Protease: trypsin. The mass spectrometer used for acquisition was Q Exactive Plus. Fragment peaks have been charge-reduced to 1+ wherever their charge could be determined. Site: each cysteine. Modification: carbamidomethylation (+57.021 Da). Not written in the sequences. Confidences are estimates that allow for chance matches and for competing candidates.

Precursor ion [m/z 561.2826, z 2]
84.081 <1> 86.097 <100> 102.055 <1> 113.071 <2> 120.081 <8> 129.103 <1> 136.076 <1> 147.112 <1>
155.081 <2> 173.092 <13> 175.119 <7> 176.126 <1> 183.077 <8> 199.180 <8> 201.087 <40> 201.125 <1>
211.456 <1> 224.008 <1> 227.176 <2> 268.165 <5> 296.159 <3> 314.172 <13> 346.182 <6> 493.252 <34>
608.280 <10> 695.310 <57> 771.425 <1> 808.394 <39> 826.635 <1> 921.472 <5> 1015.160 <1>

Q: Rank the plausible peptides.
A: EAIISDFGNR
Certainty: 0.99

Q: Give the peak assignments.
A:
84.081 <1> [unassigned] 86.097 <100> [immonium L/I] 102.055 <1> [a1] 113.071 <2> [unassigned] 120.081 <8> [immonium F] 129.103 <1> [unassigned] 136.076 <1> [unassigned] 147.112 <1> [unassigned]
155.081 <2> [unassigned] 173.092 <13> [a2] 175.119 <7> [y1] 176.126 <1> [unassigned] 183.077 <8> [b2-H2O] 199.180 <8> [int II-CO] 201.087 <40> [b2] 201.125 <1> [int IS]
211.456 <1> [unassigned] 224.008 <1> [unassigned] 227.176 <2> [int II] 268.165 <5> [unassigned] 296.159 <3> [b3-H2O] 314.172 <13> [b3] 346.182 <6> [y3] 493.252 <34> [y4]
608.280 <10> [y5] 695.310 <57> [y6] 771.425 <1> [unassigned] 808.394 <39> [y7] 826.635 <1> [unassigned] 921.472 <5> [y8] 1015.160 <1> [unassigned]